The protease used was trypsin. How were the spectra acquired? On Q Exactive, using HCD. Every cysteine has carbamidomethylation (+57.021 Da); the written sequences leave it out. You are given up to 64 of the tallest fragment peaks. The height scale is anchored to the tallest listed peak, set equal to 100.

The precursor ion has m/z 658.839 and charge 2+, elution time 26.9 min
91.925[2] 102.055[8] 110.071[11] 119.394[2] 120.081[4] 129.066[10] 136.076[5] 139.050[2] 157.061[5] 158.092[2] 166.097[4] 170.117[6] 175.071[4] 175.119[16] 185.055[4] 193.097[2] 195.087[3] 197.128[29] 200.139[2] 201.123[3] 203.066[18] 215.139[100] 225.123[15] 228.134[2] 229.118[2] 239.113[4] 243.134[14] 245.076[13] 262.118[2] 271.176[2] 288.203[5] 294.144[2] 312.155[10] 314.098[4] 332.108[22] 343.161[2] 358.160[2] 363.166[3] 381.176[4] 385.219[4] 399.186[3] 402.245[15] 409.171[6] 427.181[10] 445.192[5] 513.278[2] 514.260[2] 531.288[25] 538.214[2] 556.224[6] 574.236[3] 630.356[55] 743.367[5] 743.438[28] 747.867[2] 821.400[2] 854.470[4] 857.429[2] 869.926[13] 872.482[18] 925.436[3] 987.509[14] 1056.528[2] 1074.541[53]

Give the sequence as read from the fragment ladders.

The precursor sits at m/z 658.839 with charge 2+, so the neutral mass is 1315.663 Da.

y ladder from the C-terminus, baseline water + proton = 19.018:
y1 175.119: +156.101 = R
y2 288.203: +113.084 = L/I
y3 402.245: +114.042 = N
y4 531.288: +129.043 = E
y5 630.356: +99.068 = V
y6 743.438: +113.082 = L/I
y7 872.482: +129.044 = E
y8 987.509: +115.027 = D
y9 1074.541: +87.032 = S
From the final y ion to the whole peptide (MH+): 242.13 = a gap that could be E + L/I, or K + N

b-ion series, N-terminus onward, starting at 1.007 (a proton):
b2 243.134: +242.127 = a gap that could be E + L/I, or K + N
b4 445.192: +202.058 = a gap that could be A + M, or D + S
b5 574.236: +129.044 = E

What the steps support is [242.127 Da]SDELVENLR; they leave the rest open. Mass does not tell L from I, so L stands for either.

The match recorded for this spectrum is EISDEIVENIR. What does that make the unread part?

242.127: EI, 242.127 by calculation
The whole peptide comes to 1315.662 Da, against 1315.663 measured.

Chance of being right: 99%
Matched peaks: [(102.055, "a1"), (158.092, "y1-NH3"), (175.071, "internal-SD-CO"), (175.119, "y1"), (185.055, "internal-SD-H2O"), (200.139, "internal-NI-CO"), (201.123, "internal-IS"), (203.066, "internal-SD"), (215.139, "a2"), (225.123, "b2-H2O"), (228.134, "internal-NI"), (229.118, "internal-VE"), (243.134, "b2"), (245.076, "internal-DE"), (271.176, "y2-NH3"), (288.203, "y2"), (312.155, "b3-H2O"), (314.098, "internal-SDE-H2O"), (332.108, "internal-SDE"), (343.161, "internal-VEN"), (358.160, "internal-DEI"), (385.219, "y3-NH3"), (402.245, "y3"), (427.181, "b4-H2O"), (445.192, "b4"), (513.278, "y4-H2O"), (514.260, "y4-NH3"), (531.288, "y4"), (556.224, "b5-H2O"), (574.236, "b5"), (630.356, "y5"), (743.438, "y6"), (854.470, "y7-H2O"), (872.482, "y7"), (987.509, "y8"), (1056.528, "y9-H2O"), (1074.541, "y9")]